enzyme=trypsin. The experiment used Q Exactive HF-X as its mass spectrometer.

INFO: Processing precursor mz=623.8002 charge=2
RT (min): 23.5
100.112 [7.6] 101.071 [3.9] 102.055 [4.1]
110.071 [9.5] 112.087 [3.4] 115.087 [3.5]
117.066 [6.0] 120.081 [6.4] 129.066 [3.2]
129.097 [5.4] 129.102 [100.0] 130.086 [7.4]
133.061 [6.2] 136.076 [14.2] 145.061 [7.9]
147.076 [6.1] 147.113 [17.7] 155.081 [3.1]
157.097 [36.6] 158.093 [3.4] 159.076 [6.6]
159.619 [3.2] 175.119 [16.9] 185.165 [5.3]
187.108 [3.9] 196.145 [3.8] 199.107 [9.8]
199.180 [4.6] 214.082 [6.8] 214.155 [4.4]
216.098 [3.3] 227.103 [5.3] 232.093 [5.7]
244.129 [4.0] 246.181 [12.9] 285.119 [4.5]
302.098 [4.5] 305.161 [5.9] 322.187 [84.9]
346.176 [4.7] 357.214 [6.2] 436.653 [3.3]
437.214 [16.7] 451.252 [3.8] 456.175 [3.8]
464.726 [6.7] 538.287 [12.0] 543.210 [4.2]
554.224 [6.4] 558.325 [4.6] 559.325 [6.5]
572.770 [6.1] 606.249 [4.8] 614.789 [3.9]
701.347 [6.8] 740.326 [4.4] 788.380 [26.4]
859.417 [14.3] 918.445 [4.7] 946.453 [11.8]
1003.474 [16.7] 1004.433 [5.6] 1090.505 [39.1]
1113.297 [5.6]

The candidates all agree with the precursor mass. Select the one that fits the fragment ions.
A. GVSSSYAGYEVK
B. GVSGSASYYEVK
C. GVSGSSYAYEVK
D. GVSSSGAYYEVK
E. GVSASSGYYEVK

B, which is GVSGSASYYEVK. Looking at matched b and y ions, we get 7 for A, 11 for B, 9 for C, 8 for D and 8 for E.

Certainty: 0.99
Peak identities:
Imm-E 102.055
internal-SG-CO 117.066
a2 129.102
y1-NH3 130.086
Imm-Y 136.076
internal-SG 145.061
y1 147.113
b2 157.097
internal-SA 159.076
internal-VS 187.108
internal-SGS-H2O 214.082
internal-GSA 216.098
internal-SGS 232.093
b3 244.129
y2 246.181
y3-H2O 357.214
internal-YYE 456.175
y8-H2O 2+ 464.726
y4 538.287
internal-SYYE 543.210
precursor-H2O 2+ 614.789
y5 701.347
y6 788.380
y7 859.417
y8 946.453
y9 1003.474
y10 1090.505